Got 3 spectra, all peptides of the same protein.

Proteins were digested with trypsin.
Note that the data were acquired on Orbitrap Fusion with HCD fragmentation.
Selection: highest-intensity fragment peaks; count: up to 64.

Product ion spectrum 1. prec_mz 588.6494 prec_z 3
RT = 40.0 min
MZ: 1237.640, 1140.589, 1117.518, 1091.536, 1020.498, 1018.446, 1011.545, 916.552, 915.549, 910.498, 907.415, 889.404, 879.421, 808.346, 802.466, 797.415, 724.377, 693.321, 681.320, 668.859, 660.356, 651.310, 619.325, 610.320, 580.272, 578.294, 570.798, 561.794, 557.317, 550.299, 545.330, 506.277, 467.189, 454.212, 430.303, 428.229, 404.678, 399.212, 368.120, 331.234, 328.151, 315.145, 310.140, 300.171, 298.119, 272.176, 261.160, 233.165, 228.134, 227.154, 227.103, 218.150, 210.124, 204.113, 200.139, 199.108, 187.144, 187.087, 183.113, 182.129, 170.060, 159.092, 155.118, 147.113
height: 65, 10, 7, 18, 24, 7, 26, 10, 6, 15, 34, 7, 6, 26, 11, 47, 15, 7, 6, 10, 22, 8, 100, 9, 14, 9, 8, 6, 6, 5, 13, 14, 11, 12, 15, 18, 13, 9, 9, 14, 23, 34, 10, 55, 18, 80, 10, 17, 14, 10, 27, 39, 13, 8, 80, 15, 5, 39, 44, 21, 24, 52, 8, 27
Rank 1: LWQVPETLHDDVLAK [99%]
Annotated peaks:
619.33	y11++
200.14	y2-H2O+
272.18	a2+
1237.64	y11+
300.17	b2+
159.09	imm(W)
797.42	y7+
218.15	y2+
315.15	internal-WQ
227.10	internal-PE
147.11	y1+
1011.55	y9+
328.15	internal-PET
660.36	y6+
428.23	b3+
724.38	y13-NH3++
199.11	internal-PE-CO
430.30	y4+
910.50	y8+
331.23	y3+
228.13	internal-QV
506.28	y9++
545.33	y5+
467.19	internal-HDDV
668.86	y12++
1140.59	y10+
310.14	internal-PET-H2O
399.21	y7++
368.12	internal-HDD
578.29	internal-PETLH
570.80	y10++
693.32	internal-PETLHD
561.79	y10-H2O++

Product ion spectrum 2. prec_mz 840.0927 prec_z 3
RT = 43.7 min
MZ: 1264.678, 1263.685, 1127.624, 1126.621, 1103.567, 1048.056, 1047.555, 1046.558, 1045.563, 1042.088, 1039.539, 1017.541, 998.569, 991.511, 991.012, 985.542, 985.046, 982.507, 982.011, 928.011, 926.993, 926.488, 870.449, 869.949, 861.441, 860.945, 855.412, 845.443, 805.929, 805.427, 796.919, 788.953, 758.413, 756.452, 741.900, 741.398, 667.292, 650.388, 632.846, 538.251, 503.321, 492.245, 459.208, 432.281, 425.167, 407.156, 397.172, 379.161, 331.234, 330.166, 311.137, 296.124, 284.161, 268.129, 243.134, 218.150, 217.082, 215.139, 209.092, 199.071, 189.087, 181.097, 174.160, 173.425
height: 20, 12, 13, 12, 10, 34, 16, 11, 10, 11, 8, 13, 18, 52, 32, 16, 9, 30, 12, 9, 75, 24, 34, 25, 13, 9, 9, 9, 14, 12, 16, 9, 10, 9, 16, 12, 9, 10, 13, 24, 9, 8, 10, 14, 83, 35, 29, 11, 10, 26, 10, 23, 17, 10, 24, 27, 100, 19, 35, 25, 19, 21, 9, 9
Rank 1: [Gln->pyro-Glu]-QPSELELEQAFHQGKYFATIAK [99%]
Annotated peaks:
217.08	internal-SE
425.17	b4+
991.51	y17++ isotope
407.16	b4-H2O+
209.09	b2+
870.45	y15++ isotope
1048.06	y18++ isotope
991.01	y17++
982.51	y17-NH3++
397.17	a4+
218.15	y2+
330.17	internal-SEL
869.95	y15++
199.07	internal-SE-H2O
243.13	internal-EL
538.25	b5+
926.49	y16++
296.12	b3+
181.10	a2+
189.09	internal-SE-CO
215.14	internal-TI
998.57	y9+
1047.56	y18++
796.92	y14-NH3++
741.90	y13++ isotope
432.28	y4+
805.93	y14++ isotope
861.44	y15-NH3++
1127.62	y10+ isotope
1126.62	y10+
982.01	y17-H2O++
741.40	y13++
1263.69	y11+
805.43	y14++
650.39	y6+
331.23	y3+
1103.57	y19-NH3++
459.21	internal-SELE
268.13	a3+
311.14	internal-YF
667.29	b6+
503.32	y5+
860.95	y15-H2O++

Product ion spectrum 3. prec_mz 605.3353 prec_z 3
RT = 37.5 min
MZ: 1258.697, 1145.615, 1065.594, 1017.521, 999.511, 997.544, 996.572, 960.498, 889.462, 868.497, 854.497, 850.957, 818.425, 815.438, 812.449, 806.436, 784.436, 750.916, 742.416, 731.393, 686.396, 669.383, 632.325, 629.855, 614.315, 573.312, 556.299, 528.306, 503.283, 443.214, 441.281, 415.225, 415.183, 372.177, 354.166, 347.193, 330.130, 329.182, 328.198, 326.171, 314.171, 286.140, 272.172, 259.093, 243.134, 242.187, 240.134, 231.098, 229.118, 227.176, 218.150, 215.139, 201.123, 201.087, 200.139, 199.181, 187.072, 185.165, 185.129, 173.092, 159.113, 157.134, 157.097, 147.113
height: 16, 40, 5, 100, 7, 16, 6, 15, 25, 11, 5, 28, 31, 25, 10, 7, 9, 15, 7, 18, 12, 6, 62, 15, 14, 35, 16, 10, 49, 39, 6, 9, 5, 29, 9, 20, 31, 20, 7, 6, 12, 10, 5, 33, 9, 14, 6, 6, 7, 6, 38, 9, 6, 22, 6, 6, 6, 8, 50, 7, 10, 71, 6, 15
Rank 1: LAEEILKGAASVEGVEAK [99%]
Annotated peaks:
1017.52	y11+
157.13	a2+
632.33	y6+
185.13	b2+
503.28	y5+
1145.62	y12+
443.21	b4+
218.15	y2+
573.31	y12++
259.09	internal-EE
818.43	y8+
330.13	internal-AEE
372.18	internal-EEI
850.96	y17++
815.44	y16++
889.46	y9+
201.09	internal-AE
329.18	y3-H2O+
347.19	y3+
731.39	y7+
1258.70	y13+
556.30	b5+
750.92	y15++
629.86	y13++
147.11	y1+
960.50	y10+
242.19	internal-LK
614.32	y6-H2O+
314.17	b3+
686.40	y14++
286.14	internal-VEG
528.31	a5+
243.13	internal-EI
215.14	internal-EI-CO
354.17	internal-EEI-H2O
328.20	internal-KGAA
173.09	internal-AE-CO
229.12	internal-VE
806.44	y16-H2O++
999.51	y11-H2O+
231.10	internal-EE-CO
201.12	y2-NH3+
157.10	internal-GV
669.38	b6+
199.18	internal-IL-CO
227.18	internal-IL
996.57	b10+
200.14	y2-H2O+
187.07	internal-EG
854.50	b8+
415.18	internal-EGVE
1065.59	b11-H2O+

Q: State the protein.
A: NAD(P)H dehydrogenase (quinone) (BVRB_8g201590, A0A0J8B5T5, Beta vulgaris).

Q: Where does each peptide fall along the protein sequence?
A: LAEEILKGAASVEGVEAK (8-25), LWQVPETLHDDVLAK (26-40), QPSELELEQAFHQGKYFATIAK (165-186).

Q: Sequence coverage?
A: Residues covered: 55; residues in the protein: 192; coverage: 29%.